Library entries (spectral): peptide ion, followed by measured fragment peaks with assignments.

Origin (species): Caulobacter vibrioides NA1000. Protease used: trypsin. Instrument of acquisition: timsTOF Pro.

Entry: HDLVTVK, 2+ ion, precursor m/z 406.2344
229.114	15%
237.170	15%
241.127	8%
245.839	20%
253.086	7%
253.102	14%
257.146	13%
286.785	33%
304.794	89%
318.791	15%
320.167	14%
320.788	5%
325.159	8%
325.787	23%
327.164	13%
328.178	9%
338.179	8% "a3"
343.206	6%
348.788	16%
348.799	14%
366.175	37% "b3"
366.803	15%
368.254	8%
368.290	5%
395.275	20%
396.104	14%
403.204	16%
422.202	11%
429.230	20%
446.301	12% "y4"
464.385	8%
465.245	100% "b4"
495.625	14%
510.166	4%
510.281	14%
525.349	11%
529.273	5%
530.272	31%
547.159	10%
547.819	14%
549.295	9%
550.282	14%
551.276	37%
552.249	13%
553.355	13%
559.381	21% "y5"
566.292	8% "b5"
566.318	15%
567.317	15%
573.330	10%
597.423	9%
621.353	12%
622.344	18%
666.352	9%
676.408	10%
Posterior probability: 95%

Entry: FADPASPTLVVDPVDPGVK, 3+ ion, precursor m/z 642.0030
232.100	4%
306.143	4% "a3"
312.151	7%
314.174	5%
314.205	6% "internal TLV"
334.143	5% "b3"
337.111	3%
339.167	5%
341.182	4%
356.707	11%
380.191	5%
400.254	64% "y4"
423.257	4%
427.177	6%
427.741	5%
429.748	4%
442.233	4%
454.229	6% "internal PASPT"
469.236	4%
470.180	4%
472.759	5%
499.288	3%
500.261	7%
502.296	7%
515.277	11% "y5"
519.771	4%
530.282	5%
532.242	4%
547.734	3%
565.297	6% "internal PVDPGV"
566.659	6%
567.306	4%
571.247	9% "b6-18"
589.255	31% "b6"
589.285	5%
614.353	11% "y6"
619.267	4%
625.355	18% "internal PTLVVD"
638.395	7%
647.347	4%
688.371	4%
711.403	100% "y7"
712.437	5%
714.380	7%
726.370	7%
744.396	5%
763.368	4%
770.359	5%
772.354	4%
782.430	4%
787.361	17% "b8"
789.378	6%
826.430	61% "y8"
830.441	4%
853.941	5%
855.965	4%
882.421	22%
882.444	7% "b9-18"
894.447	4%
900.438	35% "b9"
925.492	26% "y9"
1000.525	7%
1003.437	10%
1024.579	7% "y10"
Posterior probability: 99%